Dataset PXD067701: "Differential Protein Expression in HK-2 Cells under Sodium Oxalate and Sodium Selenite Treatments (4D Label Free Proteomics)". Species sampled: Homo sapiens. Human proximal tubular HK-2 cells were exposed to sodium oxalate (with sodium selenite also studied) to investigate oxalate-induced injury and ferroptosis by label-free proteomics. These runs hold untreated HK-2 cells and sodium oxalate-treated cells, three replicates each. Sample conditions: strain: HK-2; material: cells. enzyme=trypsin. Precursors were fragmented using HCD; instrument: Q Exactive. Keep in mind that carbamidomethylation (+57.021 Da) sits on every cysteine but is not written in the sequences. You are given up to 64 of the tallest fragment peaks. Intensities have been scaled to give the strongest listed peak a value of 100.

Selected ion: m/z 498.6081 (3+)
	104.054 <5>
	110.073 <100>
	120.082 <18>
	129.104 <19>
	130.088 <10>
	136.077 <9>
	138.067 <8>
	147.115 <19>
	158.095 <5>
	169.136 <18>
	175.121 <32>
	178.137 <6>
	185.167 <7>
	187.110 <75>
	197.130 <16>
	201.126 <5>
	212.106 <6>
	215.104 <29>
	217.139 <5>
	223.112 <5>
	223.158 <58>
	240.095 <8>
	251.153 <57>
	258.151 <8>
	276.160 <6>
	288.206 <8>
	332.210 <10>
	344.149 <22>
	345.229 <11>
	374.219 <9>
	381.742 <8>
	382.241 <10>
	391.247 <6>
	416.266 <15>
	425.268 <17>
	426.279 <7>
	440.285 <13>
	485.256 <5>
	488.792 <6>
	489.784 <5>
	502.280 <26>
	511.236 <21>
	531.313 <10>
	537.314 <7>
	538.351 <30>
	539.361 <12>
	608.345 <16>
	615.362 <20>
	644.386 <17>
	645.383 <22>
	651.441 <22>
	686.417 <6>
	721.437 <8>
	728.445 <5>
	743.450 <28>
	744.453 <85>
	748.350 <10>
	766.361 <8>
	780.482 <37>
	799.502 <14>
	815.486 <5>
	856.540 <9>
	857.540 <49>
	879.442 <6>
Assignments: [(104.054, "immonium M"), (110.073, "immonium H"), (158.095, "y1-NH3"), (175.121, "y1"), (374.219, "y3"), (485.256, "y4-NH3"), (502.280, "y4"), (511.236, "b4"), (615.362, "y5"), (728.445, "y6"), (748.350, "b7-H2O"), (766.361, "b7"), (815.486, "y7"), (879.442, "b8")]
Potential peptides: {"HEMLPASLIQAQR": "99%"}
Modified residues: none; Matched intensity: 22%; Cleavages seen: 7 of 12; Protein match: 6-phosphogluconate dehydrogenase, decarboxylating (PGD, P52209); Position in protein: 435-447; Species: Homo sapiens; Measured neutral mass: 1492.802 Da; Residues the ladder does not order: H1-L4, P5-A6, A11-Q12